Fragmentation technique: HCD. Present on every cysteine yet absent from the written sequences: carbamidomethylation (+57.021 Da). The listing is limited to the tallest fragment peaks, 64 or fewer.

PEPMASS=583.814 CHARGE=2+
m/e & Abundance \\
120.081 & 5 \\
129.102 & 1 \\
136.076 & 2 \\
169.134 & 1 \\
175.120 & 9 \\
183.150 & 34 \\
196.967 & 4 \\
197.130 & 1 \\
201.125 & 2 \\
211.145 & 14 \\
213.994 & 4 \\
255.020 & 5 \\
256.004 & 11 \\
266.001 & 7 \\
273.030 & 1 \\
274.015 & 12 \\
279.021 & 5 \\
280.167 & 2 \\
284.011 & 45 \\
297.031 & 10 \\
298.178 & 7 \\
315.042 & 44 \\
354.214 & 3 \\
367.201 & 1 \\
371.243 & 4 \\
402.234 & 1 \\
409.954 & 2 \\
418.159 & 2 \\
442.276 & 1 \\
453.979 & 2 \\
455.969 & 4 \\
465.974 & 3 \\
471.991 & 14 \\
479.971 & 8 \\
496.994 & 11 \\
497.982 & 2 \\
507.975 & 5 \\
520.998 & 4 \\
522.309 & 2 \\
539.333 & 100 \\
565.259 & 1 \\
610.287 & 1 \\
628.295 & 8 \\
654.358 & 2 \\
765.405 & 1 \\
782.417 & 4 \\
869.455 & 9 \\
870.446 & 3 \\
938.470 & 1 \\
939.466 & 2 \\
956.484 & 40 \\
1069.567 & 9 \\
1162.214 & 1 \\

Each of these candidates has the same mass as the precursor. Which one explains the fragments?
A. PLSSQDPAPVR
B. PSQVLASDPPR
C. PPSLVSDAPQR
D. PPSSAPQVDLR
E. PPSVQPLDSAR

Result: A, PLSSQDPAPVR.

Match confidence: 99%
Assignments:
m/z 169.134: int(PV-CO)
m/z 175.120: y1
m/z 183.150: a2
m/z 197.130: int(PV)
m/z 201.125: int(LS)
m/z 211.145: b2
m/z 280.167: b3-H2O
m/z 298.178: b3
m/z 354.214: y3-NH3
m/z 367.201: b4-H2O
m/z 371.243: y3
m/z 418.159: int(SSQD)
m/z 442.276: y4
m/z 522.309: y5-NH3
m/z 539.333: y5
m/z 610.287: b6-H2O
m/z 628.295: b6
m/z 654.358: y6
m/z 782.417: y7
m/z 869.455: y8
m/z 938.470: y9-H2O
m/z 939.466: y9-NH3
m/z 956.484: y9
m/z 1069.567: y10